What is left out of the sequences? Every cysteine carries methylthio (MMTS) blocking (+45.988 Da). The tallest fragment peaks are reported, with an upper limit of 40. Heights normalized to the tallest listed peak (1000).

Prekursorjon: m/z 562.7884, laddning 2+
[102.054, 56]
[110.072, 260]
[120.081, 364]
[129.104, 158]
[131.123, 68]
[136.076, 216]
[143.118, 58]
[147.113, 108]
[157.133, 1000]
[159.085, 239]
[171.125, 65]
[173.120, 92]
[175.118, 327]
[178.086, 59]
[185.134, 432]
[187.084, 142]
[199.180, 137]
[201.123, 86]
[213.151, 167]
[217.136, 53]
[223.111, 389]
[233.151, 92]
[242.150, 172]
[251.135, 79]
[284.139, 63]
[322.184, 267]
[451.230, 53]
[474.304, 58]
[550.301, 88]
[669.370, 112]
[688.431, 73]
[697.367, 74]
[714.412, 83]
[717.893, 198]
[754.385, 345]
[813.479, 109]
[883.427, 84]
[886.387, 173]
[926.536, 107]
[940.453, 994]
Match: AIGEGFVEFR (near certain)
Modified residues: none
Calculated mass: 1123.5662 Da
Error: -3.5 ppm
Intensity explained: 50%
Order taken from the database: A1-I2
Fragment assignments: 175.118 y1, 322.184 y2, 451.230 y3, 550.301 y4, 697.367 y5, 754.385 y6, 883.427 y7, 940.453 y8, 242.150 b3, 157.133 a2, 102.054 immonium E, 120.081 immonium F

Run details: This one is from Gallus gallus. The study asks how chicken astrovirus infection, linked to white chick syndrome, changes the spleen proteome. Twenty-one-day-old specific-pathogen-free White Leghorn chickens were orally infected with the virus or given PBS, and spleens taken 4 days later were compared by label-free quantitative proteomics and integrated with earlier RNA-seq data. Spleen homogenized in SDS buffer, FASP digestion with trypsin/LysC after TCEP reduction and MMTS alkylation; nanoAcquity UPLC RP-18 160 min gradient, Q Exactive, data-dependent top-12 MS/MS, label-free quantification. Recorded for this sample: strain: specific-pathogen-free White Leghorn; material: spleen; time: 4 days post-infection. Digestion enzyme: trypsin. These spectra were measured on Q Exactive.